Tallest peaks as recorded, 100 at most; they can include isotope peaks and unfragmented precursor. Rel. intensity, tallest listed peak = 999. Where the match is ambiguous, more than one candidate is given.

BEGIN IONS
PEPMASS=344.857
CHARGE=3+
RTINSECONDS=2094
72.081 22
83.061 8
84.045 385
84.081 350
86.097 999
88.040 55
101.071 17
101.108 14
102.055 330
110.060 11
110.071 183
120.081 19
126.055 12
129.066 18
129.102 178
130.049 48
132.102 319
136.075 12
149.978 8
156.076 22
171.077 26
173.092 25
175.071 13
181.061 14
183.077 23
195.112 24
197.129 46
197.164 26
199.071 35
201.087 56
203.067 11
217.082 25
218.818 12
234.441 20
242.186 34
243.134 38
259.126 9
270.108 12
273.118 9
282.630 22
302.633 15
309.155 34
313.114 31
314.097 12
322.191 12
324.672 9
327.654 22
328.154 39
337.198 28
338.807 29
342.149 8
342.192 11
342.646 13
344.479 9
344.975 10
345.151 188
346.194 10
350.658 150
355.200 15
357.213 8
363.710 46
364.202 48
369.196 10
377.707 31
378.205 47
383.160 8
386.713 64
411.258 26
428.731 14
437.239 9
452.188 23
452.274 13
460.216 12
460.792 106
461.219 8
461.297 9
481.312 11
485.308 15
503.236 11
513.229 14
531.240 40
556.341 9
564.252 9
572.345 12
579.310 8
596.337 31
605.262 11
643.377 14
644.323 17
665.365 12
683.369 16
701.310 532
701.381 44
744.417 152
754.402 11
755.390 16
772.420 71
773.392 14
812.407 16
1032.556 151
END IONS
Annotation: 132.102 [y1]; 242.186 [b2]; 485.308 [b4]; 572.345 [b5]; 701.381 [b6]; 772.420 [b7]; 386.713 [b7++]; 243.134 [y2-H2O]; 683.369 [b6-H2O]; 342.192 [b6-H2O++]; 754.402 [b7-H2O]; 755.390 [b7-NH3]; 377.707 [b7-H2O++]; 101.108 [a1]; 1032.556 [precursor]; 357.213 [internal LKD]; 84.045 [immonium E-H2O]; 84.081 [immonium K-NH3]; 86.097 [immonium L/I]; 88.040 [immonium D]; 102.055 [immonium E]
Peptide candidates: {"KLKDSEAEL": 0.99}
Molecular formula: C44H77N11O17
Share of listed intensity explained: 51%
Cleavages seen: 6 of 8
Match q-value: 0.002
Neutral mass: 1031.549 Da
Residues the ladder does not order: K1-L2, K3-D4

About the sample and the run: Sample source (organism): Homo sapiens. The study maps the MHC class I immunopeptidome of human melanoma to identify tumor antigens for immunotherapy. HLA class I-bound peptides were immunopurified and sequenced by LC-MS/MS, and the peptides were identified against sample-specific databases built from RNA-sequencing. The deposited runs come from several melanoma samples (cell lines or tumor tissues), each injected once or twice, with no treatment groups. Sample details: extract: MHC class I immunoprecipitated peptides. No protease was added before measurement. Instrument for these spectra: orbitrap.